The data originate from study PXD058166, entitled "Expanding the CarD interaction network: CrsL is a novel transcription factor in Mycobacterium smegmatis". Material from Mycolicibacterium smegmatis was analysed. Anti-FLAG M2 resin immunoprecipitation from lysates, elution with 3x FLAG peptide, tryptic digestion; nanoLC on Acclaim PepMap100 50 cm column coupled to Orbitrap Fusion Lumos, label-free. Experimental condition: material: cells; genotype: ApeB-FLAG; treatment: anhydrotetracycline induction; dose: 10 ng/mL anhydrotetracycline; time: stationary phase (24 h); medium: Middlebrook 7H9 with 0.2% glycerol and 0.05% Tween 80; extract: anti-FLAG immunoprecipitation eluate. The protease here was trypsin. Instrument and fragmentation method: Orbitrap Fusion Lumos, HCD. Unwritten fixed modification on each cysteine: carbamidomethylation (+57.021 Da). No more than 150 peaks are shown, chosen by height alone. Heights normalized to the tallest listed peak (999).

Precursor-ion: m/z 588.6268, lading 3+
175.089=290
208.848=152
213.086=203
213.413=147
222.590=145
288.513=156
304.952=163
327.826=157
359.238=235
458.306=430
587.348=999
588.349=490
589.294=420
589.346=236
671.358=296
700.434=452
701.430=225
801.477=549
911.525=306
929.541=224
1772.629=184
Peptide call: AMDSPDFAQTIEVAIR - very likely
Calculated mass: 1762.8560 Da
Explained intensity: 50%
Protein match: Ribonucleoside-diphosphate reductase subunit alpha 1 (nrdE1, P0CG99)
Taxon: Mycolicibacterium smegmatis
Neutral mass: 1762.859 Da
Order taken from the database: A1-A8, I11-E12, A14-R16
Assigned peaks:
| m/z | ion |
|---|---|
| 801.477 | y7 |
| 700.434 | y6 |
| 458.306 | y4 |
| 911.525 | y8-H2O |
| 671.358 | y12-H2O^2 |
| 175.089 | a2 |
| 359.238 | y3 |
| 701.430 | y6 13C |
| 929.541 | y8 |
| 213.086 | PD internal |